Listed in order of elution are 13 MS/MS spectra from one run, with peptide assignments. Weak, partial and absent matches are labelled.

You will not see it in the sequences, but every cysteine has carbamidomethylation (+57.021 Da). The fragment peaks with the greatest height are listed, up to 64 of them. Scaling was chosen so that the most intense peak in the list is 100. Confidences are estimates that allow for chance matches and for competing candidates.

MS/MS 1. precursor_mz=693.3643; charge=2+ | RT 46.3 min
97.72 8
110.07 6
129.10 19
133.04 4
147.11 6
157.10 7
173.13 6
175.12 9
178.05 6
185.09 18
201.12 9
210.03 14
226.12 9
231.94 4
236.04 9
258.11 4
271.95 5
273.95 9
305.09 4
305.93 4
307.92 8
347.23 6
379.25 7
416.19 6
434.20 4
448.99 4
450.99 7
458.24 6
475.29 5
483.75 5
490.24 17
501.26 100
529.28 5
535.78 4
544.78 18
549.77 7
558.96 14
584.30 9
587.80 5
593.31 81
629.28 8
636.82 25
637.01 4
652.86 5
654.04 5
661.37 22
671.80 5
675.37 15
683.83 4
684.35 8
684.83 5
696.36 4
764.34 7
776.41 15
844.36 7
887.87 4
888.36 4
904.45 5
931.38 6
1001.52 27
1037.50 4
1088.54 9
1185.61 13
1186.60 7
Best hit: LSPSPQTGKPSMR
Probability correct: 0.99
Precursor neutral mass: 1384.714 Da | Cleavage: one end was not made by the enzyme
Assignments: [(501.26, "y9++"), (593.31, "y11++"), (1001.52, "y9+"), (636.82, "y12++"), (185.09, "internal SP"), (544.78, "y10++"), (490.24, "y4+"), (776.41, "y7+"), (675.37, "y6+"), (1185.61, "y11+"), (226.12, "internal PQ"), (175.12, "y1+"), (201.12, "b2+"), (584.30, "y11-H2O++"), (1088.54, "y10+"), (157.10, "internal SP-CO"), (173.13, "a2+"), (535.78, "y10-H2O++")]

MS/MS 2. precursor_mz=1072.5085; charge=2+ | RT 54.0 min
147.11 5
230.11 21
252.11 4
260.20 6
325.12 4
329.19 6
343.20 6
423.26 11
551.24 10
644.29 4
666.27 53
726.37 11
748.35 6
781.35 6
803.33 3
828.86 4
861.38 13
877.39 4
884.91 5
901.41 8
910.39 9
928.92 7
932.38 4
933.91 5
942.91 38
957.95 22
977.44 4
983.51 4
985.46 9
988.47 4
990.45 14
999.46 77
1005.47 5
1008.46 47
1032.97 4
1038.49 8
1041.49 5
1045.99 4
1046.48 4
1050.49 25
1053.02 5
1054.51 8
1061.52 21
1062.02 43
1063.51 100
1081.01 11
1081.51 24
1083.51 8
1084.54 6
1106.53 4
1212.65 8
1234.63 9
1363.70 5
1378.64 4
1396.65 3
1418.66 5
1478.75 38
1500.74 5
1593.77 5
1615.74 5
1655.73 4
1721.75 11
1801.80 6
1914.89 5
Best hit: TQLGEDHEKTKESSEYLK + a sodium ion in place of a proton (+21.982 Da) (site open)
Probability correct: 0.90
Precursor neutral mass: 2143.002 Da
Assignments: [(1063.51, "precursor-H2O++"), (999.46, "b17++"), (942.91, "b16++"), (957.95, "y16++"), (230.11, "b2+"), (990.45, "b17-H2O++"), (861.38, "b15++"), (726.37, "y6+"), (423.26, "y3+"), (1721.75, "b15+"), (910.39, "b8+"), (1234.63, "y10+"), (901.41, "y15++"), (1038.49, "b9+"), (260.20, "y2+"), (1801.80, "y15+"), (781.35, "b7+"), (343.20, "b3+"), (147.11, "y1+"), (1914.89, "y16+"), (1005.47, "y8+"), (933.91, "b16-H2O++"), (1500.74, "y12+"), (1615.74, "y13+"), (1363.70, "y11+"), (1418.66, "b12+"), (988.47, "y8-NH3+"), (877.39, "y7+"), (1106.53, "y9+"), (644.29, "b6+")]

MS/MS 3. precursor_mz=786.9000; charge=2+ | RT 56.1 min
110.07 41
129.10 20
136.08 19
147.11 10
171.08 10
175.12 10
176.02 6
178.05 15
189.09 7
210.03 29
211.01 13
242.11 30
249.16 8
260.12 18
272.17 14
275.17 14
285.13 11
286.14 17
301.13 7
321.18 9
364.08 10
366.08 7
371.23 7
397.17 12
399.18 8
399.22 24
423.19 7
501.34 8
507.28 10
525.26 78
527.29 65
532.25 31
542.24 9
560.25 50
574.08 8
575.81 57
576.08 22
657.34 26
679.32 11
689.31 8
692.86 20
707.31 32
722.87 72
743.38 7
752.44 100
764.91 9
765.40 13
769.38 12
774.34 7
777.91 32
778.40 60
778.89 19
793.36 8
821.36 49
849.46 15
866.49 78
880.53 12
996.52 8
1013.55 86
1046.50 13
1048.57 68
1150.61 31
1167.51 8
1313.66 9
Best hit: STAYHFNPKPASPR
Probability correct: 0.99
Precursor neutral mass: 1571.785 Da | Cleavage: one end was not made by the enzyme
Assignments: [(752.44, "y7+"), (1013.55, "y9+"), (866.49, "y8+"), (527.29, "y5+"), (575.81, "y10++"), (560.25, "b5+"), (821.36, "b7+"), (110.07, "imm. H"), (707.31, "b6+"), (1150.61, "y10+"), (532.25, "a5+"), (242.11, "b3-H2O+"), (657.34, "y11++"), (692.86, "y12++"), (136.08, "imm. Y"), (260.12, "b3+"), (849.46, "y8-NH3+"), (272.17, "y2+"), (1046.50, "b9+"), (285.13, "internal HF"), (679.32, "a6+"), (175.12, "y1+"), (507.28, "y9++"), (171.08, "b2-H2O+"), (1313.66, "y11+"), (542.24, "b5-H2O+"), (996.52, "y9-NH3+"), (793.36, "a7+"), (689.31, "b6-H2O+"), (399.18, "internal HFN"), (423.19, "b4+"), (301.13, "internal YH"), (743.38, "y13++"), (189.09, "b2+")]

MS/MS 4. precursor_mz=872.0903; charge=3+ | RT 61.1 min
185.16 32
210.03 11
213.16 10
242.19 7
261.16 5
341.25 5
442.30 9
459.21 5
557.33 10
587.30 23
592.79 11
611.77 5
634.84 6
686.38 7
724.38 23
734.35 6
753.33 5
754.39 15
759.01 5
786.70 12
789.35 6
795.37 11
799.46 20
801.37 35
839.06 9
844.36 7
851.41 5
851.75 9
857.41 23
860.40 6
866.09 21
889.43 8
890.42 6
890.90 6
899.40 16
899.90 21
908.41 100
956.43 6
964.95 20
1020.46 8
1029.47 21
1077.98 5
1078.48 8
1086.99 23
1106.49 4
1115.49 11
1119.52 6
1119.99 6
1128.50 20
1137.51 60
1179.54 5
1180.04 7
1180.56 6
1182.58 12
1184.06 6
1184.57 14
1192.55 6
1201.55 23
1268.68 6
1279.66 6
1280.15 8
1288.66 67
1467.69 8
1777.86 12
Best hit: VIKTDELPAAAPADSAREHGSQAGGK with a calcium ion in place of two protons (+37.947 Da); the site is not settled
Probability correct: 0.40
Alternative assignments: something else (prob. 0.60)
Precursor neutral mass: 2613.249 Da
Assignments: [(908.41, "y19++"), (1137.51, "y23++"), (801.37, "y24+++"), (185.16, "a2+"), (1086.99, "y22++"), (1201.55, "y24++"), (1029.47, "y21++"), (899.90, "y19-NH3++"), (866.09, "precursor-H2O+++"), (799.46, "b7+"), (1128.50, "y23-H2O++"), (964.95, "y20++"), (899.40, "y19-H2O++"), (1184.57, "y12+"), (592.79, "y12++"), (557.33, "b5+"), (213.16, "b2+"), (442.30, "b4+"), (839.06, "y25+++"), (1020.46, "y21-H2O++"), (1078.48, "y22-NH3++"), (242.19, "internal IK"), (686.38, "b6+"), (956.43, "y20-NH3++"), (1192.55, "y24-H2O++"), (261.16, "y3+"), (341.25, "b3+"), (459.21, "internal TDEL"), (1077.98, "y22-H2O++"), (753.33, "y15++")]

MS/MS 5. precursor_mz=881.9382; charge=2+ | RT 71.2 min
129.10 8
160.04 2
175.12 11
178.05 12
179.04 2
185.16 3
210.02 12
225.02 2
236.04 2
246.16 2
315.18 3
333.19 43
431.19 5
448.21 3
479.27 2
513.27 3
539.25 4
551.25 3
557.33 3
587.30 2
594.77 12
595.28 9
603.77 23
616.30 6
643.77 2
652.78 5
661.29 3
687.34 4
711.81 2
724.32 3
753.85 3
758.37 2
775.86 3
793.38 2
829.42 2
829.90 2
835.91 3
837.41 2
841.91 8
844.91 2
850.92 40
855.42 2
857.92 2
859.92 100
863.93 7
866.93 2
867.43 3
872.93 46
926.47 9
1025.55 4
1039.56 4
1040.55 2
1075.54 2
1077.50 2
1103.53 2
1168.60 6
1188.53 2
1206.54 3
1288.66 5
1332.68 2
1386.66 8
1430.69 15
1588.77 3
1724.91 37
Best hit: VIKTDELPAAAPADSAR + a calcium ion in place of two protons (+37.947 Da) (site open)
Probability correct: 0.90
Precursor neutral mass: 1761.862 Da
Assignments: [(872.93, "precursor-H2O++"), (333.19, "y3+"), (1430.69, "b14+"), (175.12, "y1+"), (926.47, "y10+"), (595.28, "b5+"), (616.30, "y6+"), (1168.60, "y12+"), (652.78, "y13-NH3++"), (431.19, "y4-NH3+"), (1039.56, "y11+"), (687.34, "y7+"), (185.16, "a2+"), (775.86, "y15++"), (315.18, "y3-H2O+"), (448.21, "y4+"), (661.29, "y13++"), (724.32, "b6+"), (1588.77, "b16+"), (837.41, "b7+"), (246.16, "y2+"), (829.42, "y9+"), (758.37, "y8+"), (711.81, "y14++")]

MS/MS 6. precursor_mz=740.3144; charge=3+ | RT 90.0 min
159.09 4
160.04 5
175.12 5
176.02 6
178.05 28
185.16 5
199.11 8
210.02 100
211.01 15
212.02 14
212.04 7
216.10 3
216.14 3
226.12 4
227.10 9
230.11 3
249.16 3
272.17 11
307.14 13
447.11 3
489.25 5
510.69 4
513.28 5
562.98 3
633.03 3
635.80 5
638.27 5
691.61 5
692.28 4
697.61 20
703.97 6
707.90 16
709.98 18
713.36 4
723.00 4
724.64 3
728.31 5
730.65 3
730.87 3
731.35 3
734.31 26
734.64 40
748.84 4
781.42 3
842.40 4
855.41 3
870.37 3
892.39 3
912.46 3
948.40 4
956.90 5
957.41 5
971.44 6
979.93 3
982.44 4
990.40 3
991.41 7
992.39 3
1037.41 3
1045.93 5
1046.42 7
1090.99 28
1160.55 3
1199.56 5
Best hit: VLNDRDEEVELCSSVECK, carrying a calcium ion in place of two protons (+37.947 Da) at an undetermined site
Probability correct: 0.40
Alternative assignments: something else (prob. 0.60)
Precursor neutral mass: 2217.921 Da
Assignments: [(734.64, "precursor-NH3+++"), (734.31, "precursor-H2O+++"), (307.14, "y2+"), (971.44, "b8+"), (956.90, "b16++"), (185.16, "a2+"), (842.40, "b7+"), (982.44, "y8+"), (948.40, "b16-NH3++"), (713.36, "b6+"), (692.28, "y6-NH3+"), (892.39, "b15++")]

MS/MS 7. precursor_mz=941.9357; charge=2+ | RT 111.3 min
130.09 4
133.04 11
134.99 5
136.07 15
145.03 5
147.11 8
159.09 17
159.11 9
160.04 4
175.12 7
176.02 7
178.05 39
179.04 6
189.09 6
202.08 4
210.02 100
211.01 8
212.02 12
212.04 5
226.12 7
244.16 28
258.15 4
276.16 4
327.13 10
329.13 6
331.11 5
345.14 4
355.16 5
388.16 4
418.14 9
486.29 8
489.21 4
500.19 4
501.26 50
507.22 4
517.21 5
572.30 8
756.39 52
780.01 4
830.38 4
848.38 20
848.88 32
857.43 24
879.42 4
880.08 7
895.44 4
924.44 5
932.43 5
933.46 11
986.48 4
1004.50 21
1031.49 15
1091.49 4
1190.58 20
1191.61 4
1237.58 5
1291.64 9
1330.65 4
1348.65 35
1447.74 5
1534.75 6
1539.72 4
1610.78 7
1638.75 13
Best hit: STCSVGTWFTPSAPQEK
Probability correct: 0.99
Precursor neutral mass: 1881.857 Da | Cleavage: one end was not made by the enzyme
Assignments: [(756.39, "y7+"), (501.26, "y4+"), (1348.65, "y12+"), (857.43, "y8+"), (1004.50, "y9+"), (1190.58, "y10+"), (159.09, "imm. W"), (133.04, "imm. C(cam)"), (1291.64, "y11+"), (418.14, "b4-H2O+"), (147.11, "y1+"), (572.30, "y5+"), (1534.75, "y14+"), (189.09, "b2+"), (1447.74, "y13+"), (517.21, "b5-H2O+"), (355.16, "internal PQE"), (331.11, "b3-H2O+"), (1330.65, "y12-H2O+"), (986.48, "y9-H2O+"), (258.15, "y2-H2O+"), (130.09, "y1-NH3+"), (276.16, "y2+")]

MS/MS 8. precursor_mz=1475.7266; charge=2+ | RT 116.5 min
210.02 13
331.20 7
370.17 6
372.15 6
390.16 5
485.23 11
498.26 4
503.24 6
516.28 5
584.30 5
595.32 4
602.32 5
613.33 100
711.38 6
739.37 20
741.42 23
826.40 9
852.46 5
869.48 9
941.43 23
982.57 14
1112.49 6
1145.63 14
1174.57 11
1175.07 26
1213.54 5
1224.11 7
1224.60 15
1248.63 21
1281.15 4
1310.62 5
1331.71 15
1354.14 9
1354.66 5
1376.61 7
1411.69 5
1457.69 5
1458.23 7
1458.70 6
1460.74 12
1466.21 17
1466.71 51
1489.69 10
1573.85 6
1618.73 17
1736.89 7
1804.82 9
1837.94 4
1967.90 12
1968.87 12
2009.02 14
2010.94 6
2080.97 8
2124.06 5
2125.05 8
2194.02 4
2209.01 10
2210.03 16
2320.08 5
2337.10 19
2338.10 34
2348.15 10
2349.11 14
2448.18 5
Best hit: SSQSIVHSN[+0.9840]GNTYLEWYLQKPGQSPK via the M+1 peak
Probability correct: 0.90
Precursor neutral mass: 2949.439 Da (M+1 peak)
Assignments: [(613.33, "y6+"), (1466.71, "precursor-NH3++"), (2338.10, "b20+ isotope"), (1175.07, "y20++ isotope"), (741.42, "y7+"), (941.43, "b9+"), (739.37, "b7+"), (2337.10, "b20+"), (1618.73, "b15+"), (1466.21, "precursor-H2O++"), (2210.03, "b19+ isotope"), (1331.71, "y11+"), (982.57, "y9+"), (2009.02, "y17+"), (1145.63, "y10+"), (1460.74, "y12+"), (1967.90, "b17+"), (1174.57, "y20++"), (485.23, "b5-H2O+"), (1489.69, "b14+"), (2348.15, "y20+"), (2209.01, "b19+"), (1804.82, "b16+"), (869.48, "y8+"), (826.40, "b8+"), (2080.97, "b18+"), (1224.11, "y21++"), (1376.61, "b13+"), (331.20, "y3+"), (1736.89, "y14+"), (372.15, "b4-H2O+"), (1573.85, "y13+"), (370.17, "internal PGQS"), (1112.49, "b11+"), (711.38, "a7+"), (503.24, "b5+"), (2124.06, "y18+"), (390.16, "b4+"), (852.46, "y8-NH3+"), (2320.08, "b20-NH3+"), (584.30, "b6-H2O+"), (602.32, "b6+"), (1213.54, "b12+"), (516.28, "y5+"), (595.32, "y6-H2O+"), (498.26, "y5-H2O+"), (2194.02, "y19-NH3+"), (1837.94, "y15+")]

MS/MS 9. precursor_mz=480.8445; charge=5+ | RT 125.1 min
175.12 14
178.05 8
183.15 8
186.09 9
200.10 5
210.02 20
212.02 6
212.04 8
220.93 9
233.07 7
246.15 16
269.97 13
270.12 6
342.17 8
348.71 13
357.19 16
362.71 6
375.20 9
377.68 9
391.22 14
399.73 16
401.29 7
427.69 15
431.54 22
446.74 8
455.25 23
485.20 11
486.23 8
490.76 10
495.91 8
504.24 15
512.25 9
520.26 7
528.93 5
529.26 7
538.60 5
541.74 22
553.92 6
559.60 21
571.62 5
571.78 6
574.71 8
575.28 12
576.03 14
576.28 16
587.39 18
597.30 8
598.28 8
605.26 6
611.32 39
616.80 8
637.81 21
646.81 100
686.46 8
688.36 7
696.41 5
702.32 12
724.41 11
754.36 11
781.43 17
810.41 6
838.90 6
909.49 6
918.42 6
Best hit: VGRPSNIGQAQPIIDQLAEEAR + a calcium ion in place of two protons (+37.947 Da) (site open)
Probability correct: 0.90
Precursor neutral mass: 2399.186 Da
Assignments: [(646.81, "y11++"), (611.32, "b6+"), (455.25, "b9++"), (541.74, "y9++"), (637.81, "y11-H2O++"), (781.43, "b8+"), (357.19, "y3-H2O+"), (246.15, "y2+"), (504.24, "y4+"), (175.12, "y1+"), (391.22, "b8++"), (575.28, "y5+"), (702.32, "y12-NH3++"), (724.41, "b7+"), (485.20, "y8++"), (490.76, "b10++"), (186.09, "internal GQ"), (375.20, "y3+"), (486.23, "y4-H2O+"), (598.28, "y10++"), (446.74, "b9-NH3++"), (597.30, "internal PSNIGQ"), (688.36, "y6+"), (362.71, "b7++"), (838.90, "y15++"), (909.49, "b9+"), (605.26, "internal PIID[+37.9469]Q"), (200.10, "internal QA"), (696.41, "a7+")]

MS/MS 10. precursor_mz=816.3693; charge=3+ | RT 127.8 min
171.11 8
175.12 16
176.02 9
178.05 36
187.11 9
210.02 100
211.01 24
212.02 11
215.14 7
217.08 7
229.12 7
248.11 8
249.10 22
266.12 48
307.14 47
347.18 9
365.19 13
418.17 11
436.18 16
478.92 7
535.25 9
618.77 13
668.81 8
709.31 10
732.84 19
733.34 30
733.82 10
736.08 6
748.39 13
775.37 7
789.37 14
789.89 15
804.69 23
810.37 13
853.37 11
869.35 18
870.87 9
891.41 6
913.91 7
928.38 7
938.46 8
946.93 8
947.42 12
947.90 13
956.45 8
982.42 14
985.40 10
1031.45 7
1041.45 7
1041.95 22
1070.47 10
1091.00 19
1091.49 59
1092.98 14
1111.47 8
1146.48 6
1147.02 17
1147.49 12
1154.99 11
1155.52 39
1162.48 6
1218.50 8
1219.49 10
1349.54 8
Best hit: HQVLNDRDEEVELCSSVECK via the M+1 peak
Probability correct: 0.25
Alternative assignments: HQVLN[+0.9840]DRDEEVELCSSVECK (prob. 0.20); something else (prob. 0.55)
Precursor neutral mass: 2446.086 Da (M+1 peak)
Assignments (first sequence): [(266.12, "b2+"), (307.14, "y2+"), (733.34, "b12++ isotope"), (249.10, "b2-NH3+"), (1041.95, "y17++ isotope"), (1091.00, "y18++"), (732.84, "b12++"), (869.35, "y7+"), (436.18, "y3+"), (982.42, "y8+"), (789.37, "b13++"), (365.19, "b3+"), (947.90, "b16-NH3++"), (810.37, "precursor-NH3+++"), (618.77, "b10++"), (947.42, "b16-H2O++"), (1154.99, "y19++"), (418.17, "y3-H2O+"), (1070.47, "b18++"), (709.31, "y6+"), (535.25, "y4+"), (347.18, "b3-H2O+"), (248.11, "b2-H2O+"), (1111.47, "y9+"), (956.45, "b16++"), (1041.45, "y17++"), (1146.48, "y19-NH3++")]

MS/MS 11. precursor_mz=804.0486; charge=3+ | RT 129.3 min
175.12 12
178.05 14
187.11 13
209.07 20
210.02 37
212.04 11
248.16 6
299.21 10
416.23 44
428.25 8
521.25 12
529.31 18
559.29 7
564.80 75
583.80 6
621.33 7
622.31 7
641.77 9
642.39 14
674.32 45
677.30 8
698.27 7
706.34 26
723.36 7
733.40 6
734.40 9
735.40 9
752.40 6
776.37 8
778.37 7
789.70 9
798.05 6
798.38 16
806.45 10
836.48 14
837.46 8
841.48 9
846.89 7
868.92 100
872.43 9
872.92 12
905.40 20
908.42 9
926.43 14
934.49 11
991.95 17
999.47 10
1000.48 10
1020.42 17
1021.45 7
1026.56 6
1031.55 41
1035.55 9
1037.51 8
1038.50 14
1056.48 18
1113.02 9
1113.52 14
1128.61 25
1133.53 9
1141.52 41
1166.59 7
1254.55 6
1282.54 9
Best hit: KGLEMDPIDCTPPEYILPGSR + a sodium ion in place of a proton (+21.982 Da) (site open)
Probability correct: 0.90
Precursor neutral mass: 2409.124 Da
Assignments: [(868.92, "y15++"), (564.80, "y10++"), (674.32, "b6+"), (416.23, "y4+"), (1141.52, "y20++"), (1031.55, "y9+"), (1128.61, "y10+"), (529.31, "y5+"), (1056.48, "y18++"), (991.95, "y17++"), (798.38, "precursor-NH3+++"), (642.39, "y6+"), (926.43, "y16++"), (1113.52, "y19++ isotope"), (175.12, "y1+"), (934.49, "y8+"), (299.21, "b3+"), (1282.54, "b11+"), (1113.02, "y19++"), (641.77, "b11++"), (428.25, "b4+"), (559.29, "b5+"), (1021.45, "b9+"), (798.05, "precursor-H2O+++")]

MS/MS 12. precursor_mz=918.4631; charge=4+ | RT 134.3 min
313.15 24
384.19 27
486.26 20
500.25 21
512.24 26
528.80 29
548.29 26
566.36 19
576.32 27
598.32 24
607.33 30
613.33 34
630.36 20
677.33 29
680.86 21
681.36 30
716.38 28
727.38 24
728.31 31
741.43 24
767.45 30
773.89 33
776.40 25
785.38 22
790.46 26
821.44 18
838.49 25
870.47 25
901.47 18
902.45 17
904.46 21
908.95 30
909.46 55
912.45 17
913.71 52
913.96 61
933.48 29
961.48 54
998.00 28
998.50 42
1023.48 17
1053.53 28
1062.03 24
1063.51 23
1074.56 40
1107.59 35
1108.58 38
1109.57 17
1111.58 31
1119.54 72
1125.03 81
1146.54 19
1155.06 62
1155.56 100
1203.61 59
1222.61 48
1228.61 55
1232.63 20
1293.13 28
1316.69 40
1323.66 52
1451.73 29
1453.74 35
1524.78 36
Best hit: EVRDLKETLEFADQENQVAHLELGQVECQLK via the M+2 peak
Probability correct: 0.99
Precursor neutral mass: 3669.823 Da (M+2 peak)
Assignments: [(1155.56, "y20++ isotope"), (1119.54, "y19++"), (1155.06, "y20++"), (913.96, "precursor-NH3++++ isotope"), (1203.61, "y10+"), (1228.61, "y21++"), (961.48, "y8+"), (913.71, "precursor-NH3++++"), (998.50, "y17++ isotope"), (1074.56, "y9+"), (1316.69, "y11+"), (1524.78, "y13+"), (1453.74, "y12+"), (613.33, "b5+"), (773.89, "b13++"), (607.33, "b10++"), (681.36, "b11++ isotope"), (933.48, "y16++"), (677.33, "y5+"), (998.00, "y17++"), (1053.53, "y18-NH3++"), (716.38, "b12++"), (1293.13, "y22++"), (548.29, "y4+"), (776.40, "y6+"), (870.47, "b7+"), (727.38, "y12++"), (741.43, "b6+"), (598.32, "b10-H2O++"), (1062.03, "y18++"), (904.46, "y7+"), (680.86, "b11++"), (500.25, "b4+"), (486.26, "b8++"), (1146.54, "y20-NH3++"), (902.45, "b15++")]

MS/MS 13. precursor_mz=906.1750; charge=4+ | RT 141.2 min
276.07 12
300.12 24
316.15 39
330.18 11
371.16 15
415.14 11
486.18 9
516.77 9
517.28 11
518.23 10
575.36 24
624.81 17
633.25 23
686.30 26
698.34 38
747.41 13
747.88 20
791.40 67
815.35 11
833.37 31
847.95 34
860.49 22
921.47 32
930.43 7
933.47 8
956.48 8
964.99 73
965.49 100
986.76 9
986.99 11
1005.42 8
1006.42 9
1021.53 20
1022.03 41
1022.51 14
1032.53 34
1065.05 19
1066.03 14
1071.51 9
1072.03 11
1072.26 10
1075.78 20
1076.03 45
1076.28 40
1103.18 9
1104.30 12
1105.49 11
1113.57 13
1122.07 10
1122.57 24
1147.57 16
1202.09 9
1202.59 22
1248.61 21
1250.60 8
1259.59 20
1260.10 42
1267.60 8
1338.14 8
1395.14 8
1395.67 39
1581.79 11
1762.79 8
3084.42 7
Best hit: SLDPSDAFN[+0.9840]GVDCNSLSFLSVFTDGDLGDSGKRK
Probability correct: 0.80
Alternative assignments: SLDPSDAFNGVDCN[+0.9840]SLSFLSVFTDGDLGDSGKRK (prob. 0.10); SLDPSDAFNGVDCNSLSFLSVFTDGDLGDSGKRK via the M+1 peak (prob. 0.05)
Precursor neutral mass: 3620.671 Da
Assignments (first sequence): [(965.49, "y18++ isotope"), (964.99, "y18++"), (791.40, "y15++"), (1022.03, "y19++ isotope"), (1395.67, "y13+"), (316.15, "b3+"), (698.34, "y13++"), (1032.53, "y10+"), (847.95, "y16++"), (921.47, "y17++"), (833.37, "b8+"), (686.30, "b7+"), (575.36, "y5+"), (300.12, "internal DPS"), (1122.57, "y21++ isotope"), (633.25, "internal PSDAFN[+0.9840]"), (1202.59, "y22++ isotope"), (860.49, "y8+"), (1248.61, "y12+"), (1259.59, "y23++"), (747.88, "y14++"), (1021.53, "y19++"), (1065.05, "y20++"), (624.81, "y12++"), (1147.57, "y11+"), (371.16, "internal PSDA"), (747.41, "y7+"), (1113.57, "y21-NH3++"), (276.07, "internal DC"), (1581.79, "y15+"), (415.14, "internal DPSD"), (517.28, "y10++ isotope"), (815.35, "b8-H2O+"), (1122.07, "y21++"), (518.23, "internal PSDAF"), (1202.09, "y22++"), (516.77, "y10++"), (1006.42, "b10+ isotope"), (1395.14, "y26++"), (956.48, "y18-NH3++"), (1005.42, "b10+"), (1250.60, "y23-H2O++"), (930.43, "y26+++")]

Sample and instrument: The study's record names Homo sapiens and Mus musculus. Proteins were subjected to digestion with trypsin. MS/MS acquired on Q Exactive.